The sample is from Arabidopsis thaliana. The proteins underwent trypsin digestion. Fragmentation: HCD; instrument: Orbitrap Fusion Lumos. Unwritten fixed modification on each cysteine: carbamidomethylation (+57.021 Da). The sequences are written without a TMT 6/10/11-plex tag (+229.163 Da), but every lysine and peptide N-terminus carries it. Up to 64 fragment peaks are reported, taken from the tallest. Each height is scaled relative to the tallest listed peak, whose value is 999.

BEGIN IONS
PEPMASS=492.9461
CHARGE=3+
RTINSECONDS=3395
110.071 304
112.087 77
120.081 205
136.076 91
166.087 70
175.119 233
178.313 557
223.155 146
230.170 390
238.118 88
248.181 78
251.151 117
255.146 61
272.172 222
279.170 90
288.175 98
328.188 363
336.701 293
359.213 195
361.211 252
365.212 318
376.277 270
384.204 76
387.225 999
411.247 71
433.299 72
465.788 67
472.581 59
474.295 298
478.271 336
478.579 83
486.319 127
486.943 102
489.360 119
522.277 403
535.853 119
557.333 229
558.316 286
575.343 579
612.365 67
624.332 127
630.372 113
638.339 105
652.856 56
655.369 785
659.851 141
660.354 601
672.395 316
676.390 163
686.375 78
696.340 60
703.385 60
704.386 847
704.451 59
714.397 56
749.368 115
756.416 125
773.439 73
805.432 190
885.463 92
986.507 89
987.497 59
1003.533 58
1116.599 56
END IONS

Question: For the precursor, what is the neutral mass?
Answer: The value is 1475.816 Da, the product of (m/z − 1.00728) and 3.

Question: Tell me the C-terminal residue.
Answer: That is arginine (R).

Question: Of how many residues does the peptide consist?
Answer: 10 residues long.

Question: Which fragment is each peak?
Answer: 112.087 imm R-17, 120.081 imm F, 175.119 y(1), 230.170 whole tag, 255.146 y(2)-17, 272.172 y(2), 288.175 y(4)^2, 328.188 y(5)-17^2, 336.701 y(5)^2, 361.211 b(1), 387.225 y(6)^2, 411.247 y(3)-17, 474.295 b(2), 486.943 prec-18^3, 557.333 b(3)-18, 558.316 y(4)-17, 575.343 b(3), 655.369 y(5)-17, 672.395 y(5), 676.390 a(4), 686.375 b(4)-18, 704.386 b(4), 756.416 y(6)-17, 773.439 y(6), 805.432 b(5), 885.463 y(7)-17, 986.507 y(8)-17, 1003.533 y(8)

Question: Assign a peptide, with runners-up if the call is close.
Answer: MLTETPFRPR (prob. 99%)

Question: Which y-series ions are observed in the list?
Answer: y1, y2, y4, y5, y6 and y8.

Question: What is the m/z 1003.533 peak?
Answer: The peak at m/z 1003.533 comes from y(8), that is, the last 8 residues (TETPFRPR), charge 1+.